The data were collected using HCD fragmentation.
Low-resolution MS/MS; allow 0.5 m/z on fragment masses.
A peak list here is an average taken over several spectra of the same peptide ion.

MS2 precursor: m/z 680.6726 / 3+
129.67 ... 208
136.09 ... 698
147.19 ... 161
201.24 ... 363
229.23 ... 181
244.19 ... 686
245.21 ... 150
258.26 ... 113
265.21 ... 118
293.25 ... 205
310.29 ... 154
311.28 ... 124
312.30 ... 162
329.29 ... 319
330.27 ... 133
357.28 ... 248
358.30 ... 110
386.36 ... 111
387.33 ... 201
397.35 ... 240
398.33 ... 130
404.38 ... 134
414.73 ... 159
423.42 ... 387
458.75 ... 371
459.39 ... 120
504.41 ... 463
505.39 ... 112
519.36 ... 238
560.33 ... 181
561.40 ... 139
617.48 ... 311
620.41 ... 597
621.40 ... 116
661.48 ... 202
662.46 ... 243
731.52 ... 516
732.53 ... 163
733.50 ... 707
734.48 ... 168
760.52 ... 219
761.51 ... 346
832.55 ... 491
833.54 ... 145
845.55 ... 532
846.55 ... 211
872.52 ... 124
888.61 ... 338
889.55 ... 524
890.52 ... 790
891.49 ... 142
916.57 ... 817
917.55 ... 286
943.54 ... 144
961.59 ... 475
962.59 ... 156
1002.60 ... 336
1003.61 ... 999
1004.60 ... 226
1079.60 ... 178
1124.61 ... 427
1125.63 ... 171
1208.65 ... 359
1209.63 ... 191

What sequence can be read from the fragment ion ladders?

Precursor m/z = 680.6726, charge = 3+, neutral mass = 2038.996 Da.

y series, read from the C-terminus, starting from water plus a proton (19.018):
y1 147.19: +128.17 = K/Q
y3 404.38: +257.19 = a gap consistent with A + W, or E + K/Q, or R + T
y4 519.36: +114.98 = D
y5 620.41: +101.05 = T
y6 733.50: +113.09 = L/I
y7 832.55: +99.05 = V
y8 961.59: +129.04 = E
y9 1124.61: +163.02 = Y
Step from the final y ion to the whole peptide (MH+): 915.39 = residues left unassigned

b ions in order from the N-terminus, measured from a proton (1.007):
b ion 504.41: +503.40 = residues left unassigned
b ion 617.48: +113.07 = L/I
b ion 731.52: +114.04 = N
b ion 845.55: +114.03 = N
b ion 916.57: +71.02 = A
b ion 1079.60: +163.03 = Y
b ion 1208.65: +129.05 = E

Result: [gap 503.40]LNNAYEVLTD[gap 257.19](K/Q), incomplete where a mass is shown. L = Leu or Ile.

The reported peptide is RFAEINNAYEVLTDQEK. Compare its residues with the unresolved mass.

RFAE weighs 503.249, for the gap of 503.40.
QE weighs 257.101, for the gap of 257.19.
The whole peptide comes to 2038.996 Da, against 2038.996 measured.

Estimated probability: 99%
Fragment annotation:
* 136.09 = immonium Y
* 147.19 = y1
* 258.26 = y2-H2O
* 357.28 = b3-H2O
* 386.36 = y3-H2O
* 387.33 = y3-NH3
* 404.38 = y3
* 423.42 = b7++
* 458.75 = b8++
* 504.41 = b4
* 505.39 = b4 iso1
* 519.36 = y4
* 617.48 = b5
* 620.41 = y5
* 621.40 = y5 iso1
* 731.52 = b6
* 732.53 = b6 iso1
* 733.50 = y6
* 734.48 = y6 iso1
* 761.51 = b13++
* 832.55 = y7
* 845.55 = b7
* 846.55 = b7 iso1
* 916.57 = b8
* 917.55 = b8 iso1
* 943.54 = y8-H2O
* 961.59 = y8
* 962.59 = y8 iso1
* 1079.60 = b9
* 1124.61 = y9
* 1125.63 = y9 iso1
* 1208.65 = b10
* 1209.63 = b10 iso1